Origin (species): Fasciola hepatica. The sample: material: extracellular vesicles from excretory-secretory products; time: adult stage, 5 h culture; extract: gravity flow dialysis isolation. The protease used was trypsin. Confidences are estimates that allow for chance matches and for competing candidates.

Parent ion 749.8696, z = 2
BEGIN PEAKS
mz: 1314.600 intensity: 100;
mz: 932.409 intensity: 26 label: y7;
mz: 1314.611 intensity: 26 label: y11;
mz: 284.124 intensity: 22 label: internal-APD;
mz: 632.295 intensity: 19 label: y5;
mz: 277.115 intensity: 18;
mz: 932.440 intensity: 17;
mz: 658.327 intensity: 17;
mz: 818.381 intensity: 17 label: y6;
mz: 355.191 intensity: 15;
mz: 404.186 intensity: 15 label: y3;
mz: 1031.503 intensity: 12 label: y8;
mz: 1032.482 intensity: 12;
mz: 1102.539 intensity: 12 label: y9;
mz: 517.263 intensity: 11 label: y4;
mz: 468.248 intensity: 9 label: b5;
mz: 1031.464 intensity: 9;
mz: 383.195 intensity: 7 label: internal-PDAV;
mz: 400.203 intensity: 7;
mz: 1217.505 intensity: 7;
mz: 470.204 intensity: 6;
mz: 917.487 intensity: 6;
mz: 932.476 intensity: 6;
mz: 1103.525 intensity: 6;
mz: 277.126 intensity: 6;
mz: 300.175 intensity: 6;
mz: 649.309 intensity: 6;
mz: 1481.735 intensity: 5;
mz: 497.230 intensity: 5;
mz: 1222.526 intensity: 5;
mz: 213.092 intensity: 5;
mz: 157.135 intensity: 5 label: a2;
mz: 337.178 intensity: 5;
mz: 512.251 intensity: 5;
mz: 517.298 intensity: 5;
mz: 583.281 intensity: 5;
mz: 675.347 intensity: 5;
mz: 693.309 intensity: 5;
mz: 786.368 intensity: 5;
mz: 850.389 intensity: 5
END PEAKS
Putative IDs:
1. LAPDAVNWDINDR: 0.99
Precursor mass error: +2.3 ppm
Matched intensity: 37%
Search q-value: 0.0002
Protein match: Lengsin (D915_006866, A0A4E0R2L8)